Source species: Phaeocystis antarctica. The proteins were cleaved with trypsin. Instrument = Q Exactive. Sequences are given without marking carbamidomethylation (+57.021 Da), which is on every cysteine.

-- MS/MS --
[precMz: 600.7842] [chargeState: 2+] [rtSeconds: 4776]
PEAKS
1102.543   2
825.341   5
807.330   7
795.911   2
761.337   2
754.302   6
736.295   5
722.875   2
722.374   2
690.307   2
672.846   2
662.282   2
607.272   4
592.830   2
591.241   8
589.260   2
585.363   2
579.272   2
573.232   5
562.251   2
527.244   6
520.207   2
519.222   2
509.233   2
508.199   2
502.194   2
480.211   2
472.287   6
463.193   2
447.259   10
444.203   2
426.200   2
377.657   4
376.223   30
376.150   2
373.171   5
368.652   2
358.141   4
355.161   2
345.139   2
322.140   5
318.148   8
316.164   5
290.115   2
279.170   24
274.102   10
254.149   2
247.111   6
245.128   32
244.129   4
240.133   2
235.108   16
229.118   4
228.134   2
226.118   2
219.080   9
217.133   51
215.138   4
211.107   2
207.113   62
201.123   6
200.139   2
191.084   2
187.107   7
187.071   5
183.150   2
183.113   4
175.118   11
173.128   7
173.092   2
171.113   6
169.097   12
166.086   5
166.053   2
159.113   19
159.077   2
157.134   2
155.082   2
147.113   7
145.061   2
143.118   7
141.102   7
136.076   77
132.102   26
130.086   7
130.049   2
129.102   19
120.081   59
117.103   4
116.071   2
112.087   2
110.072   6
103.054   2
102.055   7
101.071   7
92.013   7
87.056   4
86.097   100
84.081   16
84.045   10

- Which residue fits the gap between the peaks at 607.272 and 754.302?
  gap=147.030; residue=methionine (M) with oxidation; residue mass=147.035

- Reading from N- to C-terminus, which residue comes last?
  L/I = leucine or isoleucine.

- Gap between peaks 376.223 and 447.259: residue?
  Here the gap is 71.036, a match for alanine (A) with its residue mass of 71.037.

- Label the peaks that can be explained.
  86.097 -> immonium L/I; 136.076 -> immonium Y; 207.113 -> a2; 120.081 -> immonium F; 217.133 -> internal-PF-CO; 245.128 -> internal-PF; 376.223 -> y3; 132.102 -> y1; 279.170 -> y2; 235.108 -> b2; 169.097 -> internal-AP; 274.102 -> internal-SGE; 447.259 -> y4; 84.045 -> immonium E-H2O; 219.080 -> internal-M[Oxidation]A; 318.148 -> internal-VM[Oxidation]A; 102.055 -> immonium E; 141.102 -> internal-AP-CO; 807.330 -> b8-H2O; 754.302 -> b7; 247.111 -> internal-VM[Oxidation]; 201.123 -> internal-EV-CO; 373.171 -> internal-SGEV; 825.341 -> b8; 322.140 -> b3; 187.071 -> internal-GE; 736.295 -> b7-H2O; 316.164 -> internal-APF; 607.272 -> b6; 229.118 -> internal-EV; 358.141 -> internal-EVM[Oxidation]-H2O; 145.061 -> internal-SG; 211.107 -> internal-EV-H2O; 191.084 -> internal-M[Oxidation]A-CO; 159.077 -> internal-GE-CO; 589.260 -> b6-H2O; 508.199 -> b5; 690.307 -> b7-CH4SO; 376.150 -> internal-EVM[Oxidation]; 480.211 -> a5

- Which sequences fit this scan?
  AYSGEVM[Oxidation]APFL, 0.99

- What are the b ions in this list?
  b2, b3, b5, b6, b7 and b8.

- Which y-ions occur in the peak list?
  y1, y2, y3 and y4.

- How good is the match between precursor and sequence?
  Calculated m/z: 600.7839; error: +0.5 ppm.